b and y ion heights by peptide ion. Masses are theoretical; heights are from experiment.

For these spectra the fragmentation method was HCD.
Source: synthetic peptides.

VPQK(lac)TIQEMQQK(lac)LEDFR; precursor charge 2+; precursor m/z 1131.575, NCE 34
175.119	17	y1
197.128	12	b2
322.187	100	y2
325.187	11	b3
437.214	17	y3
525.303	23	b4
566.257	15	y4
626.351	15	b5
679.341	20	y5
739.435	6	b6
867.493	5	b7
879.457	20	y6
996.536	4	b8
1007.516	14	y7
1082.041	6	y16^2
1127.577	2	b9
1135.574	19	y8
1255.635	2	b10
1266.615	33	y9
1395.657	37	y10
1523.716	44	y11
1636.800	27	y12
1737.848	34	y13
1937.964	9	y14

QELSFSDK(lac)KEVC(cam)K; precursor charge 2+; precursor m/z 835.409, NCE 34
147.113	100	y1
258.108	49	b2
458.225	87	b4
605.293	87	b5
692.325	50	b6
807.352	34	b7

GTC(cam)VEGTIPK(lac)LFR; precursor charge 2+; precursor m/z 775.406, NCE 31
159.076	21	b2
175.119	51	y1
319.107	4	b3
322.187	6	y2
418.175	2	b4
423.266	1	y6^2
435.271	7	y3
604.240	5	b6
616.356	3	y10^2
635.388	3	y4
705.287	2	b7
732.440	100	y5
818.371	2	b8
845.524	20	y6
915.424	2	b9
946.572	14	y7
1003.594	54	y8
1115.540	1	b10
1132.636	80	y9
1231.704	14	y10

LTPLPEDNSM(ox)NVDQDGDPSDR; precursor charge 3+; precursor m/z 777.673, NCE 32
175.119	21	y1
215.139	18	b2
237.619	11	y4^2
290.146	4	y2
312.192	15	b3
377.178	4	y3
425.276	9	b4
445.186	2	y8^2
474.231	100	y4
522.329	2	b5
589.258	4	y5
646.279	33	y6
682.773	2	y12^2
761.306	17	y7
766.398	1	b7
880.441	3	b8
889.365	17	y8
905.345	3	y16^2
953.871	8	y17^2
967.473	1	b9
1004.392	49	y9
1010.413	1	y18^2
1103.460	7	y10
1114.509	3	b10
1217.503	7	y11
1228.551	3	b11
1327.620	1	b12
1442.647	2	b13
1680.640	2	y15